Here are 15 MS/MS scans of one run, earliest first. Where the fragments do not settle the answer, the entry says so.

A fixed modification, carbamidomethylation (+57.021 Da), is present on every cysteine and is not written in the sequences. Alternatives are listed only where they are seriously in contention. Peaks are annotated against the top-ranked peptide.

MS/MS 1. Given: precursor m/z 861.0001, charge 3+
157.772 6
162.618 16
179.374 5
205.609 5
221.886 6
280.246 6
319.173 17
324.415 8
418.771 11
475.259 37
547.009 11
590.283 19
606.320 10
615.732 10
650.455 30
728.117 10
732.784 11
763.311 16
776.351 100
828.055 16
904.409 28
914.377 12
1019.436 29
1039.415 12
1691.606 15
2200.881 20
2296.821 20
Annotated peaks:
- 319.173: y3
- 475.259: y5
- 590.283: y6
- 776.351: y8
- 904.409: y10
- 1019.436: y11
- 606.320: b5
- 732.784: b13-H3PO4(2+)
Proposed peptide: KSKFDS(ph)DDEDGEEDGAGEDGVSGR
Probability: 80%
Alternative assignments: KS(ph)KFDSDDEDGEEDGAGEDGVSGR, 10%
Protein: Arginine/serine-rich protein PNISR-like isoform X1 (LOC113116029, A0A6P6R1N1)

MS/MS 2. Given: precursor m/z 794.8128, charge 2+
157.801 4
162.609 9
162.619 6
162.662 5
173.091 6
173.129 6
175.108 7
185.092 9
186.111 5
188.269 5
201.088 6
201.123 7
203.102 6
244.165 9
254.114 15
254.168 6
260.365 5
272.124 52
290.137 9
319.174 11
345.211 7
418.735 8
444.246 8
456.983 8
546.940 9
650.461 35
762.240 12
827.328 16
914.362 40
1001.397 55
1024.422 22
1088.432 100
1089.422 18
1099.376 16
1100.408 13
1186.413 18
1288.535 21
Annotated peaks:
- 319.174: y3
- 762.240: y6
- 1099.376: y9
- 1186.413: y10
- 203.102: b2
- 290.137: b3
- 827.328: y7-H3PO4
- 914.362: y8-H3PO4
- 1001.397: y9-H3PO4
- 1088.432: y10-H3PO4
- 1288.535: y12-H3PO4
- 185.092: b2-H2O
- 272.124: b3-H2O
- 175.108: a2
- 173.129: int. SL-CO
- 201.123: int. SL
Proposed peptide: TTSLSSSYS(ph)M(ox)EGSR
Probability: 75%
Alternative assignments: TTSLSSSYSM(ox)EGS(ph)R, 20%
Protein: Protein NDRG2 (LOC113041674, A0A6P6J6Y2)

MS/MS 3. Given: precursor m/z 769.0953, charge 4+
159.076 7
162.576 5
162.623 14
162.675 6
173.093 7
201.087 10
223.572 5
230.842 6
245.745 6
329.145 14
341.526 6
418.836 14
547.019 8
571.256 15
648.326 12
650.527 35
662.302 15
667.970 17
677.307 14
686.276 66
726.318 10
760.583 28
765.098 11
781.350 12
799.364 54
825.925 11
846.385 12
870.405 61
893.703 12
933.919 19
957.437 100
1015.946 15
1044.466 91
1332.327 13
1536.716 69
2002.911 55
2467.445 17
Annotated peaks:
- 571.256: y4
- 686.276: y5
- 799.364: y6
- 870.405: y7
- 957.437: y8
- 1044.466: y9
- 201.087: b2
- 329.145: b3
- 933.919: b16(2+)
- 677.307: b17(3+)
- 781.350: y6-H2O
- 173.093: a2
- 159.076: int. SA
Proposed peptide: AEQLKNEGNNHMKEENYSSALDCYTK
Probability: 90%
Modifications: only the fixed ones
Molecular formula: C127H197N37O48S2
Protein: Small glutamine-rich tetratricopeptide repeat-containing protein beta (LOC113054187, A0A6P6KSR3)

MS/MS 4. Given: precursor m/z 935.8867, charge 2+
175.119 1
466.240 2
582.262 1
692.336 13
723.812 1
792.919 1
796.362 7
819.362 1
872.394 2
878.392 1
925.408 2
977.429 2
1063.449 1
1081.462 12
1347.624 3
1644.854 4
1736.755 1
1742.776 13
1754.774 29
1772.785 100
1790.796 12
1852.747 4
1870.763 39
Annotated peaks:
- 175.119: y1
- 466.240: y3
- 692.336: y5
- 582.262: b4
- 796.362: b6
- 925.408: b7
- 977.429: y8-H3PO4
- 1347.624: y11-H3PO4
- 1081.462: b9-H3PO4
- 1870.763: parent
Proposed peptide: YFDRVDESS(ph)PEYQR
Probability: 90%
Alternative assignments: YFDRVDES(ph)SPEYQR, 10%
Modifications: phosphorylation on S9
Molecular formula: C78H112N21O31P

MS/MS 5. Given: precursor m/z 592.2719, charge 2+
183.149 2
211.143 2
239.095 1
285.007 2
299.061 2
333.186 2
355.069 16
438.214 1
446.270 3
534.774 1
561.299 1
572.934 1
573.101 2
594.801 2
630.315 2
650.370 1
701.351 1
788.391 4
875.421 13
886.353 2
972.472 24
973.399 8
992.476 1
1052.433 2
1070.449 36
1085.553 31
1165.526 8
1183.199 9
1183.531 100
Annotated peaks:
- 333.186: y3
- 446.270: y4
- 561.299: y5
- 886.353: y8
- 973.399: y9
- 1070.449: y10
- 211.143: b2
- 630.315: y6-H3PO4
- 701.351: y7-H3PO4
- 788.391: y8-H3PO4
- 875.421: y9-H3PO4
- 438.214: y9-H3PO4(2+)
- 972.472: y10-H3PO4
- 1052.433: y10-H2O
- 183.149: a2
- 1183.531: parent
Proposed peptide: LPSSAS(ph)DLASR
Probability: 80%
Alternative assignments: LPSS(ph)ASDLASR, 15%

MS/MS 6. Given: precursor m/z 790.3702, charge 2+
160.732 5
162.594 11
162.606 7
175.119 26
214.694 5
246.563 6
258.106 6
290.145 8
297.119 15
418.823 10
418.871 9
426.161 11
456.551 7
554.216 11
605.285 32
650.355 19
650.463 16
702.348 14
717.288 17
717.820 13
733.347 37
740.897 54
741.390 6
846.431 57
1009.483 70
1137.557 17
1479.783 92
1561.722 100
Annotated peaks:
- 175.119: y1
- 290.145: y2
- 605.285: y5
- 733.347: y6
- 846.431: y7
- 1009.483: y8
- 1137.557: y9
- 717.820: y12-NH3(2+)
- 297.119: b3-NH3
- 426.161: b4-NH3
- 554.216: b5-NH3
- 717.288: b6-NH3
- 258.106: int. QE
Proposed peptide: QGQEQYLQSVEDR
Probability: 99%
Modifications: none
Molecular formula: C65H102N20O26

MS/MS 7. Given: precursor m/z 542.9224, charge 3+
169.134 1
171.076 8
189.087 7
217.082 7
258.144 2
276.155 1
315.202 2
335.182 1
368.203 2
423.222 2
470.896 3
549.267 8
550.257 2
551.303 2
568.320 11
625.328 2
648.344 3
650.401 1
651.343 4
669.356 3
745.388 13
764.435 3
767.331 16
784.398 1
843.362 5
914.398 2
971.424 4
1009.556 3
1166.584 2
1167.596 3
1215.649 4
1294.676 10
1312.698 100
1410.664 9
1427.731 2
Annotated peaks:
- 276.155: y2
- 423.222: y3
- 843.362: y7
- 1410.664: y12
- 470.896: y12(3+)
- 217.082: b2
- 784.398: b7
- 258.144: y2-H2O
- 549.267: y5-H3PO4
- 745.388: y7-H3PO4
- 551.303: y10-H3PO4(2+)
- 1215.649: y11-H3PO4
- 1312.698: y12-H3PO4
- 1427.731: y13-H3PO4
- 189.087: a2
- 368.203: int. PNR
- 568.320: int. PNRLS
Proposed peptide: TDPNRLSPVGS(ph)FEK
Probability: 99%
Modifications: phosphorylation on S11
Molecular formula: C67H108N19O26P

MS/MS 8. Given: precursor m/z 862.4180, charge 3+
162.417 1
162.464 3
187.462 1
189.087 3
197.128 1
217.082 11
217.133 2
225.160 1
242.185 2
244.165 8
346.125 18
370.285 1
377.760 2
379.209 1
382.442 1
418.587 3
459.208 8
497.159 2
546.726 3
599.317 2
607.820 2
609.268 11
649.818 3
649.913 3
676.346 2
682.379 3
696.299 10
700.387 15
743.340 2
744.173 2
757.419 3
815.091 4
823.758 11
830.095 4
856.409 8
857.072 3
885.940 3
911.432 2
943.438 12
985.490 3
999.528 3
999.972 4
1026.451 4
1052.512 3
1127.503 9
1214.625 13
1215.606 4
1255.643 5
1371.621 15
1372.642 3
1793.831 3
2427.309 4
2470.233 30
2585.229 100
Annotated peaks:
- 244.165: y2
- 609.268: y5
- 696.299: y6
- 911.432: y8
- 1026.451: y9
- 1127.503: y10
- 1371.621: y12
- 743.340: y13(2+)
- 943.438: y17(2+)
- 999.972: y18(2+)
- 217.082: b2
- 346.125: b3
- 459.208: b4
- 700.387: b6
- 757.419: b7
- 379.209: b7(2+)
- 999.528: b9
- 1214.625: b11
- 607.820: b11(2+)
- 682.379: b6-H2O
- 189.087: a2
- 856.409: parent-H2O(3+)
- 2585.229: parent
- 242.185: int. LK
Proposed peptide: SEELKLGLETNPFTDSKSPTS(ph)PK
Probability: 85%
Alternative assignments: SEELKLGLETNPFTDSKSPT(ph)SPK, 10%; SEELKLGLETNPFTDSKS(ph)PTSPK, 5%
Modifications: phosphorylation on S21
Molecular formula: C109H178N27O43P
Protein: Microtubule-associated protein 1B-like (LOC113049537, A0A6P6K7B5)

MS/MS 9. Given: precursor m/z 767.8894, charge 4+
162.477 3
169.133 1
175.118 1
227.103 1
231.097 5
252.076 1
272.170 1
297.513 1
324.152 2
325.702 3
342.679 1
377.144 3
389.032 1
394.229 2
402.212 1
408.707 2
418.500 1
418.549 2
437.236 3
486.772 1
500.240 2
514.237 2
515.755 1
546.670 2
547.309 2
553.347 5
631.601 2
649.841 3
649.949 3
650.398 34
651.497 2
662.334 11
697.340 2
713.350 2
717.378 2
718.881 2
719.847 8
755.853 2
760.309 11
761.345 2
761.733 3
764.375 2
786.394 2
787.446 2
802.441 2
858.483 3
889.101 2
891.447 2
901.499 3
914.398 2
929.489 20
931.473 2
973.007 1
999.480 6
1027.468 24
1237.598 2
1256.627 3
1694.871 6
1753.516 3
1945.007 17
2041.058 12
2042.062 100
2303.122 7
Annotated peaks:
- 175.118: y1
- 553.347: y5
- 650.398: y6
- 325.702: y6(2+)
- 787.446: y7
- 394.229: y7(2+)
- 858.483: y8
- 717.378: y13(2+)
- 1945.007: y18
- 973.007: y18(2+)
- 2042.062: y19
- 760.309: b6
- 1027.468: b9
- 514.237: b9(2+)
- 547.309: b5-H3PO4
- 662.334: b6-H3PO4
- 408.707: b8-H3PO4(2+)
- 929.489: b9-H3PO4
- 718.881: b14-H3PO4(2+)
- 227.103: int. PE
- 324.152: int. PPE
- 437.236: int. LPPE
Proposed peptide: IHRAS(ph)DPGLPPELATPVDTYAHPPPLAR
Probability: 90%
Modifications: phosphorylation on S5
Molecular formula: C135H211N38O42P
Protein: Multifunctional protein CAD (LOC113051032, A0A6P6KDR0)

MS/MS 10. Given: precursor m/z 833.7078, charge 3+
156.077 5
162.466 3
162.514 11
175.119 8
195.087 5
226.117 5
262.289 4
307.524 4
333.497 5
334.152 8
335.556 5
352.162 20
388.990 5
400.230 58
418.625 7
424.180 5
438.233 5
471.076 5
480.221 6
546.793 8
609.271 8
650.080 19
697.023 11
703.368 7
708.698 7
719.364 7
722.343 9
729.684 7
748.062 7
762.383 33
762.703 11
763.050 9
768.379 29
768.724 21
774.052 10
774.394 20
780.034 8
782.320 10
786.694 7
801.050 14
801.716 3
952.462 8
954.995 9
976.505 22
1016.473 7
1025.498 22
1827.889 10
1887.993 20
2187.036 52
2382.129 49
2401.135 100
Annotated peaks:
- 175.119: y1
- 400.230: y3
- 782.320: y7
- 352.162: b3
- 480.221: b5
- 722.343: b7
- 719.364: b13(2+)
- 1025.498: y19-H3PO4(2+)
- 2187.036: y20-H3PO4
- 334.152: b3-H2O
- 801.050: parent-H3PO4(3+)
Proposed peptide: VDHGAEIVM(ox)EALRLS(ph)GGTS(ph)PQR
Probability: 80%
Alternative assignments: VDHGAEIVM(ox)EALRLS(ph)GGT(ph)SPQR, 5%
Protein: Microtubule-associated protein (LOC113053035, A0A6P6KM76)

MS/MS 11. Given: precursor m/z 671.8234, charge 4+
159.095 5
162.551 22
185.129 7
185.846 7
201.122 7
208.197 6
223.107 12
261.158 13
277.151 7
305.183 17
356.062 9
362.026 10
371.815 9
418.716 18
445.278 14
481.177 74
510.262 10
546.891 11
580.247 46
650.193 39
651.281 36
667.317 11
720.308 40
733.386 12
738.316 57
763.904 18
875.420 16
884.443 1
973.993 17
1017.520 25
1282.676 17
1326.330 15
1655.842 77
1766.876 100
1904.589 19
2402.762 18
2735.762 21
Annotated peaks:
- 305.183: y3
- 1282.676: y11
- 763.904: y13(2+)
- 1655.842: y14
- 973.993: y16(2+)
- 481.177: b4
- 580.247: b5
- 651.281: b6
- 738.316: b7
- 1766.876: y15-NH3
- 720.308: b7-H2O
- 667.317: parent-H2O(4+)
Proposed peptide: HNNDVASYQEMIHQLENDLKGTK
Probability: 90%
Modifications: none
Molecular formula: C113H178N34O40S
Protein: Neurofilament medium polypeptide-like (LOC113097018, A0A6P6PBU3)

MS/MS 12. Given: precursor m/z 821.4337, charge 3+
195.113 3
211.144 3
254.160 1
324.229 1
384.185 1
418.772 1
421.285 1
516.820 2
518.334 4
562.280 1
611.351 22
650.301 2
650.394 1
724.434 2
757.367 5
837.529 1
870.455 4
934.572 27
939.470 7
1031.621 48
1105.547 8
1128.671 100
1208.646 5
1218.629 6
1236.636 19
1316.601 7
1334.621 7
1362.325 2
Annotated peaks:
- 611.351: y5
- 724.434: y6
- 837.529: y7
- 934.572: y8
- 1031.621: y9
- 1128.671: y10
- 254.160: b2
- 757.367: b7
- 870.455: b8
- 1334.621: b12
- 384.185: y3-NH3
- 939.470: b9-H3PO4
- 562.280: b11-H3PO4(2+)
- 1236.636: b12-H3PO4
- 1316.601: b12-H2O
- 195.113: int. PP
- 211.144: int. LP
- 324.229: int. PLI
- 518.334: int. PPPLI
Proposed peptide: RPMETAAIS(ph)PSLPPPLIPLPER
Probability: 95%
Modifications: phosphorylation on S9
Molecular formula: C108H181N28O33PS
Protein: Sorting nexin-15 (LOC113052240, A0A6P6KMQ6)

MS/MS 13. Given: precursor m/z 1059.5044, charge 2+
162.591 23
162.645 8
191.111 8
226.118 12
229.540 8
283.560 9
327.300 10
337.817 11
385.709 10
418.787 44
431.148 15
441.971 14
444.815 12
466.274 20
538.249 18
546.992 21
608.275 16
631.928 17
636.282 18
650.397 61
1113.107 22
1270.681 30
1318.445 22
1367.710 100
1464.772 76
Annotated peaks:
- 1270.681: y12
- 1367.710: y13
- 1464.772: y14
- 226.118: int. PAG
Proposed peptide: QMNLS(ph)PPPAGPVIMSIEEK
Probability: 60%

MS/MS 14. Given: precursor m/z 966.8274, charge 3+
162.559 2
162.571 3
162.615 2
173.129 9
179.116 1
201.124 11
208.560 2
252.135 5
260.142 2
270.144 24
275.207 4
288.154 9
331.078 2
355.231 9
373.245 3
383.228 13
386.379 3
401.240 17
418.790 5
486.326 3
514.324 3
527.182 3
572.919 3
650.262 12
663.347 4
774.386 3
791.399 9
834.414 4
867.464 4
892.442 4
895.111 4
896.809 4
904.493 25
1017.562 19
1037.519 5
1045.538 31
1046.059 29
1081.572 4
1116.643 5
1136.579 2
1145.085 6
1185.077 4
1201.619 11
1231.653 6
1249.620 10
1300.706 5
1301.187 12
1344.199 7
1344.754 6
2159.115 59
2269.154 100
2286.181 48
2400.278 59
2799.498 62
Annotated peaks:
- 275.207: y2
- 663.347: y5
- 791.399: y6
- 904.493: y7
- 1017.562: y8
- 1116.643: y9
- 1231.653: y10
- 1344.754: y11
- 1045.538: y17(2+)
- 1249.620: y20(2+)
- 201.124: b2
- 288.154: b3
- 401.240: b4
- 514.324: b5
- 834.414: b14(2+)
- 774.386: y6-NH3
- 2159.115: y18-H3PO4
- 2400.278: y20-H3PO4
- 1300.706: y22-H3PO4(2+)
- 1344.199: y23-H3PO4(2+)
- 270.144: b3-H2O
- 383.228: b4-H2O
- 173.129: a2
- 373.245: a4
- 486.326: a5
- 260.142: int. MK
- 355.231: int. LLQ
Proposed peptide: ISSLLQS(ph)PSFREELDVLIQEQMKK
Probability: 95%
Modifications: phosphorylation on S7
Molecular formula: C124H209N32O43PS
Protein: Beta-adducin isoform X1 (add2, A0A6P6MW59)

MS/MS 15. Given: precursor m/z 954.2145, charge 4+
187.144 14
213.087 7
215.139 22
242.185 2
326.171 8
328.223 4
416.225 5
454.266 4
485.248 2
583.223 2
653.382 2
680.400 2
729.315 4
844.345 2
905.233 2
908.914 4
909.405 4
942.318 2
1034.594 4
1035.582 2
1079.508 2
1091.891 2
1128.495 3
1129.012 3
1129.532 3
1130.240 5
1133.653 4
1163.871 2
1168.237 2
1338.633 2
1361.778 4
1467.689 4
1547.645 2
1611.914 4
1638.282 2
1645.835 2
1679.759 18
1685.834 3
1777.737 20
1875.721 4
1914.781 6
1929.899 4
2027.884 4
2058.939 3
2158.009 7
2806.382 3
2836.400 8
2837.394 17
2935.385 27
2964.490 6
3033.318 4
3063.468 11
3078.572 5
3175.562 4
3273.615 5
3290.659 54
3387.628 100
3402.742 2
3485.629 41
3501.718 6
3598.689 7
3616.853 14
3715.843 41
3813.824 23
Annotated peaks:
- 416.225: y4
- 583.223: y5
- 942.318: y8
- 1875.721: y16
- 3033.318: y26
- 215.139: b2
- 328.223: b3
- 653.382: b6
- 1361.778: b12
- 3485.629: b30
- 485.248: y5-H3PO4
- 729.315: y7-H3PO4
- 844.345: y8-H3PO4
- 1777.737: y16-H3PO4
- 1914.781: y17-H3PO4
- 2027.884: y18-H3PO4
- 1128.495: y20-H3PO4(2+)
- 2935.385: y26-H3PO4
- 3063.468: y27-H3PO4
- 3501.718: y31-H3PO4
- 3387.628: b30-H3PO4
- 187.144: a2
- 3813.824: parent
- 213.087: int. PD
- 242.185: int. IK
- 326.171: int. IPD
- 454.266: int. PDIK
- 680.400: int. PLQELV
Proposed peptide: TLIPDIKPLQELVVELHPDEGRLS(ph)VDEDS(ph)SGPR
Probability: 85%
Modifications: phosphorylation on S24 and phosphorylation on S29
Molecular formula: C159H263N43O61P2
Protein: Apoptotic chromatin condensation inducer in the nucleus-like (LOC113052127, A0A6P6KJ36)

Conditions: organism=Carassius carassius. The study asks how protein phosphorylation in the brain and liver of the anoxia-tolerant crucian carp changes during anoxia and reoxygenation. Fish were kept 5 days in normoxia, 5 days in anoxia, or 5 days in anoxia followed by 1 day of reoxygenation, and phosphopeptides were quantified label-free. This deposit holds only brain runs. Brain tissue lysed, acetone-precipitated, reduced, alkylated and trypsin-digested; phosphopeptides enriched on TiO2; nano-LC C18 50 cm, 180 min gradient; Q Exactive data-dependent top-10 HCD, label-free quantitation. Experimental condition: material: brain; extract: phosphopeptides (TiO2 enrichment). Digestion: trypsin. Instrument | Q Exactive.